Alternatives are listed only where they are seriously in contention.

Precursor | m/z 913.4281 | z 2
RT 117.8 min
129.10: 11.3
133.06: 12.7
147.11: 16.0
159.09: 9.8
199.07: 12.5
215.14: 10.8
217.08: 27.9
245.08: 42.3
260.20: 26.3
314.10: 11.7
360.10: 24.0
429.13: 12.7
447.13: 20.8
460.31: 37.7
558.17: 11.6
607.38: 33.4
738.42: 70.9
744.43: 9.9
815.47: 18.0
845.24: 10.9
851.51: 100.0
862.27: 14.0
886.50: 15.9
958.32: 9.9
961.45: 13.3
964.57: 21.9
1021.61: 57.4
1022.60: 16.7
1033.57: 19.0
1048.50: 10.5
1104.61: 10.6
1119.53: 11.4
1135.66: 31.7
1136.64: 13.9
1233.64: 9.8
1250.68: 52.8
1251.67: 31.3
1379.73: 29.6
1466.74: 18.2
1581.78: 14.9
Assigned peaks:
ion	m/z
y1-H2O	129.10
y1	147.11
a2	217.08
b2	245.08
y2	260.20
b3	360.10
b4-H2O	429.13
b4	447.13
y4	460.31
b5-H2O	558.17
y5	607.38
y6	738.42
b8-NH3	845.24
y7	851.51
b8	862.27
b9-NH3	958.32
y9	1021.61
y10	1135.66
y11-NH3	1233.64
y11	1250.68
y12	1379.73
y13	1466.74
y14	1581.78
Top hit: DEDSEDNGIIMFSILK [confident]
Mods: none | Chemical formula: C78H124N18O30S | Share of listed intensity explained: 73% | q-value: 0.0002

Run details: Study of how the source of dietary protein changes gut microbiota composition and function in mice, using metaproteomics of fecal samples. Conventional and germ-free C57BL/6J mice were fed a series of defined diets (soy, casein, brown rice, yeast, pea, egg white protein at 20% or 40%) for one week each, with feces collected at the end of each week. Recorded for this sample: strain: C57BL/6J; material: feces; treatment: 20% casein protein diet. The proteins underwent trypsin digestion. Spectra were acquired by HCD fragmentation; the instrument was Q Exactive HF.